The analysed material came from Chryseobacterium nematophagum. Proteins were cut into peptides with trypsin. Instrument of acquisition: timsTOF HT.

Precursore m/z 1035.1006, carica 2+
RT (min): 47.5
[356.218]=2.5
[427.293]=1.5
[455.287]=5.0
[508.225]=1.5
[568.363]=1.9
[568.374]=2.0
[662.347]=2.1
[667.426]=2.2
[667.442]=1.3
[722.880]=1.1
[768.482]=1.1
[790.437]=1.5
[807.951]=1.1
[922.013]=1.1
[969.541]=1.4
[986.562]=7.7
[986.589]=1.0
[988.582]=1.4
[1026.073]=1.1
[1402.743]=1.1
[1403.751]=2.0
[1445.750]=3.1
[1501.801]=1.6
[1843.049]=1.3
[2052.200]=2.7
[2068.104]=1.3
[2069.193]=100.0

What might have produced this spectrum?
1. LLEVIVTDSIPVKNNLSSK (firm)

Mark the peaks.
[(356.218, "b3+"), (427.293, "a4+"), (455.287, "b4+"), (568.374, "b5+"), (662.347, "y6+"), (667.442, "b6+"), (768.482, "b7+"), (790.437, "y7+"), (807.951, "y15++"), (922.013, "y17++"), (969.541, "y9-NH3+"), (986.562, "y9+"), (1026.073, "precursor-H2O++"), (1402.743, "y13+"), (1501.801, "y14+"), (1843.049, "y17+"), (2069.193, "precursor+")]

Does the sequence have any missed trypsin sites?
n = 1; after K13.

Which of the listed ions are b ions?
b3, b4, b5, b6 and b7.

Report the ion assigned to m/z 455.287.
You are looking at b4+ at m/z 455.287, which corresponds to the first 4 residues (LLEV), charge 1+.